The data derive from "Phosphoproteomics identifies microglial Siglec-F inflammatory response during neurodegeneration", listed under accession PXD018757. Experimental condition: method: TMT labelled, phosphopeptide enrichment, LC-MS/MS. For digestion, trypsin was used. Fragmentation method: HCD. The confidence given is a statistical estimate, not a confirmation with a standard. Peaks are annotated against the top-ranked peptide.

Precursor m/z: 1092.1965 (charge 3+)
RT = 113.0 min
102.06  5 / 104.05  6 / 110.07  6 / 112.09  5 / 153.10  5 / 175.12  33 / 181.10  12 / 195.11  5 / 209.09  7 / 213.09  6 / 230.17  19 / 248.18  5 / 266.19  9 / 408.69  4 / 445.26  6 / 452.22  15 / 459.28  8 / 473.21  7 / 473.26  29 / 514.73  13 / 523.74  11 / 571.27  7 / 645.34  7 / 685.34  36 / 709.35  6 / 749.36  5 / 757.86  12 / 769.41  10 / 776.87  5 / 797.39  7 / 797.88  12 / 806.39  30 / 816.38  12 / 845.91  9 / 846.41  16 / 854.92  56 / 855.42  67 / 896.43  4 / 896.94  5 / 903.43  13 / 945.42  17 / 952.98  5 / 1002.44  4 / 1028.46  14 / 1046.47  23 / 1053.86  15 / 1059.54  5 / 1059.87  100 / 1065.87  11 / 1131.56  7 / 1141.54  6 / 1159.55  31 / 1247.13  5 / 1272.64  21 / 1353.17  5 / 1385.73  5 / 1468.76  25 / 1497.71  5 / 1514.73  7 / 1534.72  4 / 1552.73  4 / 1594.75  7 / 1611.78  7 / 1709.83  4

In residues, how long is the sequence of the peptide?
29 residues in total.

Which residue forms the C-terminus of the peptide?
Residue: arginine (R).

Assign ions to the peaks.
y1 +R at 175.12, y4 +AGR at 459.28, y6 +GE at 645.34, y8 +EE at 903.43, y8++ at 452.22, y15 at 1514.73, y15++ at 757.86, y16 +P at 1611.78, y16++ at 806.39, y17++ +P at 854.92, b3 +[TMT6plex]-GGE at 473.26, b5 +PD at 685.34, b6 +M at 816.38, b7 +E at 945.42, b8 +T at 1046.47, b9 +L at 1159.55, b10 +I at 1272.64, b11 +L at 1385.73, y15-NH3 at 1497.71, y15-NH3++ at 749.36, y16-NH3 at 1594.75, y16-H2O++ at 797.39, y16-NH3++ at 797.88, y17-H2O++ at 845.91, y17-NH3++ at 846.41, y18-H3PO4++ at 896.43, y19-H3PO4++ at 952.98, b8-H2O at 1028.46, b9-H2O at 1141.54, b12-H3PO4 at 1468.76, a3 at 445.26, a9 at 1131.56, precursor-H3PO4+++ at 1059.54, internal PP at 195.11, internal PD at 213.09, E immonium at 102.06, M immonium at 104.05, R-NH3 immonium at 112.09, intact tag at 230.17, y17++ isotope at 855.42, y18-H3PO4++ isotope at 896.94

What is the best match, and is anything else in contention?
[TMT6plex]-GGEPDMETLILT[Phospho]PPPGTAGLDEEGEAGRR
Confidence in the match: confident

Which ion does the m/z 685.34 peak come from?
m/z 685.34 is identified as b5, representing the first 5 residues (GGEPD), charge 1+.

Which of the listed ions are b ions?
b3, b5, b6, b7, b8, b9, b10 and b11.